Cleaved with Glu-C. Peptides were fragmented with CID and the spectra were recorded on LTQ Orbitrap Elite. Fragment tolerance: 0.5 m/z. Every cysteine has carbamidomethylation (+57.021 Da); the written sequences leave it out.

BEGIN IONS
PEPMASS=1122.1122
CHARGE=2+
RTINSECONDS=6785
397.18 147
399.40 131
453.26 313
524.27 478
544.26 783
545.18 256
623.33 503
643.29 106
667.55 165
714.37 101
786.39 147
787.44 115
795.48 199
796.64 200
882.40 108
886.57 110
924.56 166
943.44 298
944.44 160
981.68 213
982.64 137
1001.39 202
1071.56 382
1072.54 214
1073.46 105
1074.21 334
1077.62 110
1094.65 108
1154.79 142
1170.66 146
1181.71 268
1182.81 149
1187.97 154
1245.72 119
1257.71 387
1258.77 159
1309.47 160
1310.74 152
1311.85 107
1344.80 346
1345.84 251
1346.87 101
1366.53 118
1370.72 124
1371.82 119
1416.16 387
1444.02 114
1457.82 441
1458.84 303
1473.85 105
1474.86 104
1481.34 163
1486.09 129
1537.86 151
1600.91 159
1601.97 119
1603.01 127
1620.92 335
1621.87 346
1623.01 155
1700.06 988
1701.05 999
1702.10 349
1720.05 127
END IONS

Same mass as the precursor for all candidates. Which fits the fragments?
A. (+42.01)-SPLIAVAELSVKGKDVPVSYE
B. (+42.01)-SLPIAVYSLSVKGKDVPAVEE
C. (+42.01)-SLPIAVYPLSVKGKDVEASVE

Selected: B, (+42.01)-SLPIAVYSLSVKGKDVPAVEE. Matched fragment ions of the b and y series: 5 for A, 20 for B and 10 for C.

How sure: almost certain
Identified fragments:
ion	m/z
b_4	453.26
b_5	524.27
y_5	544.26
y_5 isotope	545.18
b_6	623.33
y_6	643.29
b_7	786.39
y_8	886.57
y_9	943.44
y_9 isotope	944.44
y_10	1071.56
y_10 isotope	1072.54
y_11	1170.66
y_12	1257.71
y_12 isotope	1258.77
y_13	1370.72
y_13 isotope	1371.82
y_14	1457.82
y_14 isotope	1458.84
b_15	1600.91
b_15 isotope	1601.97
y_15	1620.92
y_15 isotope	1621.87
b_16	1700.06
b_16 isotope	1701.05
y_16	1720.05